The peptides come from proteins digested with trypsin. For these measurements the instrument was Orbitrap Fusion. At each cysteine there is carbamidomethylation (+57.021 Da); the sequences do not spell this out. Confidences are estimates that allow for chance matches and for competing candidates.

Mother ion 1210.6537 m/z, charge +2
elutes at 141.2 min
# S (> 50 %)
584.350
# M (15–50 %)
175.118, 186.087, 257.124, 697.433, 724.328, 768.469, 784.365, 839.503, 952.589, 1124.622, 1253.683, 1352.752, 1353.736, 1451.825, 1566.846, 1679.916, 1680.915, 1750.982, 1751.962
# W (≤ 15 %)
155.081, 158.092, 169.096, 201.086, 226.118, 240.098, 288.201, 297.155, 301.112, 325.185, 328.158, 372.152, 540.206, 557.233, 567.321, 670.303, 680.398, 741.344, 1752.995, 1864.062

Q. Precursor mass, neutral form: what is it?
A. From (m/z − 1.00728) × 2 we get 2419.293 Da.

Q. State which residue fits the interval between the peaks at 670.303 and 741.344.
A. A difference of 71.041 is observed; it matches alanine (A), residue mass 71.037.

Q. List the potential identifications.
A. {"NAAANDIALDVVEGDIAALPQALR": "probable, 90%"}

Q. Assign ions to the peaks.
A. y1 at 175.12, y2 at 288.20, y5 at 584.35, y6 at 697.43, y7 at 768.47, y8 at 839.50, y9 at 952.59, y11 at 1124.62, y12 at 1253.68, y13 at 1352.75, y14 at 1451.83, y15 at 1566.85, y16 at 1679.92, y17 at 1750.98, y18 at 1864.06, b2 at 186.09, b3 at 257.12, b4 at 328.16, b6 at 557.23, b7 at 670.30, b8 at 741.34, y5-NH3 at 567.32, y6-NH3 at 680.40, b3-NH3 at 240.10, b6-NH3 at 540.21, b8-NH3 at 724.33, a2 at 158.09, PQ internal at 226.12, PQA internal at 297.16, AND internal at 301.11, AAND internal at 372.15, y16 13C at 1680.92

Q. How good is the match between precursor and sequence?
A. The theoretical m/z is 1210.6426, which gives an error of +9.1 ppm.

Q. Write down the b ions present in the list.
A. b2, b3, b4, b6, b7 and b8.

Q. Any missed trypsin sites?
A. None were missed.